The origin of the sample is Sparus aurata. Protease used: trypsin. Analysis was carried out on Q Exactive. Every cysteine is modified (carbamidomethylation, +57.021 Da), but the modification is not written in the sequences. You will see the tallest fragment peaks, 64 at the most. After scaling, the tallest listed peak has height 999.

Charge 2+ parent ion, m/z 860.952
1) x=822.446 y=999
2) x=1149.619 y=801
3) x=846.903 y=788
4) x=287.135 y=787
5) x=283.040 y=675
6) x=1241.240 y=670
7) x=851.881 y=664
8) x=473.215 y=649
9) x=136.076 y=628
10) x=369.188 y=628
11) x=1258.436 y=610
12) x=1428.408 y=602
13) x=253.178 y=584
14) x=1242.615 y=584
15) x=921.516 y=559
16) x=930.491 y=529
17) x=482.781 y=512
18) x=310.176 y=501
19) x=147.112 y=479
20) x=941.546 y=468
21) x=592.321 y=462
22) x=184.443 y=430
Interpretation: SAQWVEVVGRDAIYK, 99%
Mods: none
Share of listed intensity explained: 40%
Bonds covered: 7 of 14
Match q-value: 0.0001
Order not fixed by the main ion series: S1-Q3, E6-V7, G9-I13
Peak identities:
136.08 → imm Y
147.11 → y(1)
287.14 → b(3)
310.18 → y(2)
473.22 → b(4)
822.45 → y(7)
921.52 → y(8)
1149.62 → y(10)